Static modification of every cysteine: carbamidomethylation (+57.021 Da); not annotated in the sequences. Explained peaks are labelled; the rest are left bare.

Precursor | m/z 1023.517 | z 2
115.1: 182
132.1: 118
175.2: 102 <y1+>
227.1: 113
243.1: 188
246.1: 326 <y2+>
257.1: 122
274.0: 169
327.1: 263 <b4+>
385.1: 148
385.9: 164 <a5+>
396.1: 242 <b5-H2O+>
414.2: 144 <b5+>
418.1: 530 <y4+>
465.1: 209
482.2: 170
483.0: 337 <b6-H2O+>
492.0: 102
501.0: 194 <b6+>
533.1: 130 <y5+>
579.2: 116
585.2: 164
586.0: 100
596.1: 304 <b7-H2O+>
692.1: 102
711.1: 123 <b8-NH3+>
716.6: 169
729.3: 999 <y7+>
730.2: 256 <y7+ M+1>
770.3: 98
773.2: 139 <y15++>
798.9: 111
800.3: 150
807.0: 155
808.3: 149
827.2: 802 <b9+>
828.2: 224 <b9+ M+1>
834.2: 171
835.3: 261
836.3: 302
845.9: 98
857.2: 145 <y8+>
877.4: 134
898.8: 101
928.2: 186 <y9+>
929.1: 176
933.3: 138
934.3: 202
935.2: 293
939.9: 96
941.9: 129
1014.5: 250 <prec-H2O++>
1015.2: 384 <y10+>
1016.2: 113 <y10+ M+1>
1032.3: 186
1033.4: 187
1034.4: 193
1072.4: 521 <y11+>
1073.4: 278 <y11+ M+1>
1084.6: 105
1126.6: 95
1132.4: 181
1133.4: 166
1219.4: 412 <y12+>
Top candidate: (pyro)-QGGTSSLNVFGSAKPVDTAAR (prob. 99%)
PTMs: cyclisation to pyroglutamate on the N-terminus
Molecular formula: C87H140N26O31
Calculated mass: 2045.0178 Da
Intensity explained: 56%
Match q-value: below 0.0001
Protein match: Eukaryotic initiation factor 4B (eIF4B, Q7PLL3)
Residues: 306-326
Species: Drosophila melanogaster

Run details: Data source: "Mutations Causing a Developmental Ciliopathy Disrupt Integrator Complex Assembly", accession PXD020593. The study's record names Drosophila melanogaster and Homo sapiens. Sample details: strain: S2. The enzyme used for digestion was trypsin. For these measurements the instrument was Orbitrap Fusion. Expect fragment mass errors of up to 0.5 m/z.